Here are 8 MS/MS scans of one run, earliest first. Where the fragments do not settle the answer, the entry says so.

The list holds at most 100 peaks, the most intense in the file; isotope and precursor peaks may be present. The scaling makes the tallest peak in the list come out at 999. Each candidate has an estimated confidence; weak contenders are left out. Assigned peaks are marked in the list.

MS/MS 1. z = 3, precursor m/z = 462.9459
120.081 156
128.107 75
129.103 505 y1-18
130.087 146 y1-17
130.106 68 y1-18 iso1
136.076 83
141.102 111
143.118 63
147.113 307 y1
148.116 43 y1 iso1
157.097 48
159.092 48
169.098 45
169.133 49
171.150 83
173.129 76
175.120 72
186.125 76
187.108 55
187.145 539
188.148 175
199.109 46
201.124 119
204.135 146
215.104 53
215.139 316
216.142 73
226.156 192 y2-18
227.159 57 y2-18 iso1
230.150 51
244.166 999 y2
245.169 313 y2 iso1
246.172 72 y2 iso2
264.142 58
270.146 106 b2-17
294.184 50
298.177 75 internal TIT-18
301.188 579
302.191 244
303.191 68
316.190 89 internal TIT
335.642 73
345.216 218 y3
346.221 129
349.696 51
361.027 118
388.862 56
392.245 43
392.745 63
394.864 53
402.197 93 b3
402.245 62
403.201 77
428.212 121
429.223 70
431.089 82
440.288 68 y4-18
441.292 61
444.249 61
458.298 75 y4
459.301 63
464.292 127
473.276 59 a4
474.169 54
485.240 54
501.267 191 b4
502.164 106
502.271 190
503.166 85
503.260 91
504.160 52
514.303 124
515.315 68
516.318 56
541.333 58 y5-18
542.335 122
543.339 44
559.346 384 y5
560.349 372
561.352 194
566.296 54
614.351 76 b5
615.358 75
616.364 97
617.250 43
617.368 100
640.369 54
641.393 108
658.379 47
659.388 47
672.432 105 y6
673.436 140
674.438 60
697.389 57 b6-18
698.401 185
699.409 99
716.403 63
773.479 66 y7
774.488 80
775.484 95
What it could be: {"(cam)-TKDVLTITLTPK": "about even", "TKD(cam)VLTITLTPK": "less likely"}
Localization is not certain.

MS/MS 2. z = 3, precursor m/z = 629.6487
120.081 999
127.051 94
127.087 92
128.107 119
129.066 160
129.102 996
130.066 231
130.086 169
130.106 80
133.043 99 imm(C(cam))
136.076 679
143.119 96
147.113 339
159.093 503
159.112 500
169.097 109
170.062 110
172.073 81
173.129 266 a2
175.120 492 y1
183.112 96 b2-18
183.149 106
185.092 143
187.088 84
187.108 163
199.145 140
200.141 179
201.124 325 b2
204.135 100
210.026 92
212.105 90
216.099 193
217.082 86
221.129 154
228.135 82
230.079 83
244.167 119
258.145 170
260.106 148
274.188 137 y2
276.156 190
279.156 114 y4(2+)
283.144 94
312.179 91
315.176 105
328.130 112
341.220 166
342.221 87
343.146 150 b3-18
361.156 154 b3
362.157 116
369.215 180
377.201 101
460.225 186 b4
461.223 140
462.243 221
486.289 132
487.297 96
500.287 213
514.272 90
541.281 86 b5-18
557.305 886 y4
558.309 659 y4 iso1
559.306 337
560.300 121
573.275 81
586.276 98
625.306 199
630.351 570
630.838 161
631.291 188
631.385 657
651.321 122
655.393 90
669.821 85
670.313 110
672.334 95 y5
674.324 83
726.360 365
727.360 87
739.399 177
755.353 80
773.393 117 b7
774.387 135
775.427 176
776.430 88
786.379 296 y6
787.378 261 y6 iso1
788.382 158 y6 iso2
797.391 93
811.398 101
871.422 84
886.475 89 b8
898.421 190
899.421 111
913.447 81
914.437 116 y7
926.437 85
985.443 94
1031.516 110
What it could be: {"VTC(cam)VVVDISQNDPE(cam)VR": "more likely than not"}

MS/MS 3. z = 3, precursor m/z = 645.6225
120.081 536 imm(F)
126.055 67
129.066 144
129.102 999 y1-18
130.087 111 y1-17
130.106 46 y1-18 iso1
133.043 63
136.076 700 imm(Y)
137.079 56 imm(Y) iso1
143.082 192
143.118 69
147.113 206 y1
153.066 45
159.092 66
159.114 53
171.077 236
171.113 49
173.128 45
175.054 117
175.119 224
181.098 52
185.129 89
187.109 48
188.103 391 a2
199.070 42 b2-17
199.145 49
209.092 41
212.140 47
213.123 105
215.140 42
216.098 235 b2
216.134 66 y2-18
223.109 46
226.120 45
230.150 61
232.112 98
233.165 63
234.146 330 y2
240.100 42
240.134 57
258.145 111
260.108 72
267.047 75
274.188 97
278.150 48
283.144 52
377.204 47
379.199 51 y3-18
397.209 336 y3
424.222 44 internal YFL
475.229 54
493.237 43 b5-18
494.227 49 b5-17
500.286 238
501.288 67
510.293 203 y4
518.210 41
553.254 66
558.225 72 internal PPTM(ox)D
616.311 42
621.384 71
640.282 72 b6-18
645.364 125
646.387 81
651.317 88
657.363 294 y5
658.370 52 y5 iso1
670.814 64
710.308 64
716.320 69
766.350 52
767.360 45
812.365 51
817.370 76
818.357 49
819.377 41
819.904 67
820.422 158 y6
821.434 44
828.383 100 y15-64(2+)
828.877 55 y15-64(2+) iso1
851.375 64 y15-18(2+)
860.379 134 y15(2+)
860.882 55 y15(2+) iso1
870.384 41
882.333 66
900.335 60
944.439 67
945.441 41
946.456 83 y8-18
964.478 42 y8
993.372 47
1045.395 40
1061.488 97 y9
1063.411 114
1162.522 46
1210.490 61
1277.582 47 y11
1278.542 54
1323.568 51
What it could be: {"NTPPTM(ox)DTD(-h2o)GSYFLYSK": "about even", "NTPPT(-h2o)M(ox)DTDGSYFLYSK": "less likely", "NTPPTM(ox)DTDGS(-h2o)YFLYSK": "less likely", "NTPPTM(ox)DT(-h2o)DGSYFLYSK": "less likely"}
Localization is not certain.

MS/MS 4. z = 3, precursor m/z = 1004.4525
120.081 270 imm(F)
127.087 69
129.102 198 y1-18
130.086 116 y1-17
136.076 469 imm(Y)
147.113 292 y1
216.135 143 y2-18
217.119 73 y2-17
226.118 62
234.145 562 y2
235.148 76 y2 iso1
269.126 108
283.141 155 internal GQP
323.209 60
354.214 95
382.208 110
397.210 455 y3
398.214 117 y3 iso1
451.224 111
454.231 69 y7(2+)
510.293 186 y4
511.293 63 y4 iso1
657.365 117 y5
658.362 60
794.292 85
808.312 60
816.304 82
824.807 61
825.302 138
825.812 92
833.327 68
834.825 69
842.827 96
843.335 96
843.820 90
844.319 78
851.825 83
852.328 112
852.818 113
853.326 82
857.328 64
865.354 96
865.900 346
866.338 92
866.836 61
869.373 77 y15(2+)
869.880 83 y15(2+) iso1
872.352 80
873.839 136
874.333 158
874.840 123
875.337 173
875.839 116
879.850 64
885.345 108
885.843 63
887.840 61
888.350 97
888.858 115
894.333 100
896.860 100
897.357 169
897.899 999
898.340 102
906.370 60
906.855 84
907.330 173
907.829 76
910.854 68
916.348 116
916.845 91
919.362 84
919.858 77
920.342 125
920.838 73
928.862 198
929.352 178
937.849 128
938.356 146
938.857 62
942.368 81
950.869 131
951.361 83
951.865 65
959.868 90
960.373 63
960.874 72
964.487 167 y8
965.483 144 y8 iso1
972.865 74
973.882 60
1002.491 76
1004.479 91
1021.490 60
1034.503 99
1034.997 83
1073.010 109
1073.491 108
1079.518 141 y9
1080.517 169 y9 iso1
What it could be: {"NGQPQENYKNTPPTM(ox)DTDGSYFLYSK": "more likely than not"}

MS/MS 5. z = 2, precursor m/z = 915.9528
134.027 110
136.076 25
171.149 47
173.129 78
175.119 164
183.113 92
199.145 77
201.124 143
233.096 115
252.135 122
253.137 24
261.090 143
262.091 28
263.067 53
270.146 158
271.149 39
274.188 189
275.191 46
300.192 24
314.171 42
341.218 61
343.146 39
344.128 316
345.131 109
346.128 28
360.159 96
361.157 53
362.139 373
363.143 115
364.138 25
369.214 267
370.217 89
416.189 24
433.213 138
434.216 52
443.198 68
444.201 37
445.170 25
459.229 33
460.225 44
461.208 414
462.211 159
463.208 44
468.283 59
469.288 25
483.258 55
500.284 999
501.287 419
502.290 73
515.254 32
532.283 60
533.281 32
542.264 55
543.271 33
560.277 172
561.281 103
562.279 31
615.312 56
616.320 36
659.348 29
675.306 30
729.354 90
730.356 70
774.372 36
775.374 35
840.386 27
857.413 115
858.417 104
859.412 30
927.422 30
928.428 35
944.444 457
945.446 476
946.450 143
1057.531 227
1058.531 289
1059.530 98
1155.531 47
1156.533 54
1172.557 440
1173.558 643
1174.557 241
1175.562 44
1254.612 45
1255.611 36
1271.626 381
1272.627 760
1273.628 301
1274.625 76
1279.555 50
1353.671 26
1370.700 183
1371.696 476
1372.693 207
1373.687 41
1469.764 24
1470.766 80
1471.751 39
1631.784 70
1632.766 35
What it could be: unknown

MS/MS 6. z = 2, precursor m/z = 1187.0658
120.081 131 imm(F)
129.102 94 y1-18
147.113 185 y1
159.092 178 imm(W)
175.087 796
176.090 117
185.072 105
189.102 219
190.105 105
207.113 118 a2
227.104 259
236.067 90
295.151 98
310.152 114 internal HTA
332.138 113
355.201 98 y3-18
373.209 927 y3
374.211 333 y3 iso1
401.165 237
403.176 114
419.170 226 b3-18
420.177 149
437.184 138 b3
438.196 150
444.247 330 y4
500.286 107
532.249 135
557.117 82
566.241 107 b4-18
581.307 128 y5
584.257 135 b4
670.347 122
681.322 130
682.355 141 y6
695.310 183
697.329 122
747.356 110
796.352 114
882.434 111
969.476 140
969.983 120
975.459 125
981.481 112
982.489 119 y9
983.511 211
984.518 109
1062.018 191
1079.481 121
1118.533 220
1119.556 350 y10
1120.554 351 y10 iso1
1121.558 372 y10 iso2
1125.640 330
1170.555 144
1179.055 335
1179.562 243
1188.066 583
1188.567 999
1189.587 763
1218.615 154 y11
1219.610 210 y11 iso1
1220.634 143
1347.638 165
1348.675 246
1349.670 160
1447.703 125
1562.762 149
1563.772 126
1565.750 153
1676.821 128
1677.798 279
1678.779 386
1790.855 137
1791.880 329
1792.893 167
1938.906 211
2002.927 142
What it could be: {"FSW(ox)FIDDVEVHTAQTHAPEK": "about even"}

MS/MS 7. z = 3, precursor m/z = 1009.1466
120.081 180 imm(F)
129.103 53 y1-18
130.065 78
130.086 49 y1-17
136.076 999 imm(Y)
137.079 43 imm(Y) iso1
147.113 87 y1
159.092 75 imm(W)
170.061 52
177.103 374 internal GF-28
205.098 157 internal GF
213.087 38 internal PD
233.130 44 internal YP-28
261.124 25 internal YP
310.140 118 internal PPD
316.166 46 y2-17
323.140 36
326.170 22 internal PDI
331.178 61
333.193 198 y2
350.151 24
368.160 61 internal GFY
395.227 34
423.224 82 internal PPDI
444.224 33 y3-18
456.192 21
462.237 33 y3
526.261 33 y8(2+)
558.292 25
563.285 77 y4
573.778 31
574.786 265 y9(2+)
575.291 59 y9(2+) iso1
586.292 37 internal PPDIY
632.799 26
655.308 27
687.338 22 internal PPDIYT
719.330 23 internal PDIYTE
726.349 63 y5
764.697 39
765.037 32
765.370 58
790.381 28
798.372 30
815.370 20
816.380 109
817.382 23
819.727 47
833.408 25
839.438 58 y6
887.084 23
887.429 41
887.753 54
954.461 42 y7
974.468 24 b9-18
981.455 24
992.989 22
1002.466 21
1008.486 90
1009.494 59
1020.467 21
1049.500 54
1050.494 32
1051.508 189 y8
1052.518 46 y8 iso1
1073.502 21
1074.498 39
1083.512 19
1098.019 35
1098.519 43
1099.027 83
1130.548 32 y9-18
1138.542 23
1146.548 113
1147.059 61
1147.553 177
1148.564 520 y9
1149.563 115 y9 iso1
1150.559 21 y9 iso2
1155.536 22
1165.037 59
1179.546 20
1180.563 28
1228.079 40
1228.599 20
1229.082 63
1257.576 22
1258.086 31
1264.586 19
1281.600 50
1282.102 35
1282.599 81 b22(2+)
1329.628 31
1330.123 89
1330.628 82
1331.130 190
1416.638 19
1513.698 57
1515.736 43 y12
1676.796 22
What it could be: {"M(ox)TQSQVSITC(cam)MVKGFYPPDIYTEWK": "highly likely", "MTQSQVSITC(cam)M(ox)VKGFYPPDIYTEWK": "less likely"}
Localization is not certain.
PTMs: oxidation on M1 and carbamidomethylation on C10; Chemical formula: C136H205N31O41S3; Precursor mass error: +3.6 ppm; Bonds covered: 10 of 24

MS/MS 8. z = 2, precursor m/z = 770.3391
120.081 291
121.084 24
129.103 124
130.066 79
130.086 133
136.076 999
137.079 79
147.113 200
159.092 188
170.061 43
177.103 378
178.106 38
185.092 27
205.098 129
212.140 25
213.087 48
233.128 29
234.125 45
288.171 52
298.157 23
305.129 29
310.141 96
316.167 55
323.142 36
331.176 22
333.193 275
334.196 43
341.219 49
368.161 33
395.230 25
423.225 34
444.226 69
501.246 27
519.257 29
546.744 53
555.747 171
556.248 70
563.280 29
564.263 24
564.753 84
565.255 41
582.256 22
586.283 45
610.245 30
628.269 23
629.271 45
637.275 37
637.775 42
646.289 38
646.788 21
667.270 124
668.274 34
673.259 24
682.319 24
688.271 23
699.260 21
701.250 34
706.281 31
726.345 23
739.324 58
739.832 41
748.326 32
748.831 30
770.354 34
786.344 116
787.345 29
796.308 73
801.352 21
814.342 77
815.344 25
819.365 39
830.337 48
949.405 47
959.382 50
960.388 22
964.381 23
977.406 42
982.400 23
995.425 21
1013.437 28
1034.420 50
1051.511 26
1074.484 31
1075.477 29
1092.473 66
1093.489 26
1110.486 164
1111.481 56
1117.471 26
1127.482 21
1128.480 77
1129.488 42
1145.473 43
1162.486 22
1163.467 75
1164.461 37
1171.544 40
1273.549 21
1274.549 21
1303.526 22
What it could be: unidentified

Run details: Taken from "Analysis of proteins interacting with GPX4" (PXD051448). The biological material was derived from Homo sapiens. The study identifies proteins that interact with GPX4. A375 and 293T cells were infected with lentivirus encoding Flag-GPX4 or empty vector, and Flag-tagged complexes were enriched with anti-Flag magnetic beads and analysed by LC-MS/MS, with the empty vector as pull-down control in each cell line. Cells lysed in NP40 buffer with protease/phosphatase inhibitors; 250 µg lysate incubated with anti-Flag magnetic beads, washed, bound proteins resolved by SDS-PAGE; LC-MS/MS on LTQ Orbitrap. Conditions of this sample: strain: A375; material: cell lysate; genotype: empty vector; extract: anti-Flag immunoprecipitation. Proteolysis: trypsin. Acquisition: HCD on LTQ Orbitrap.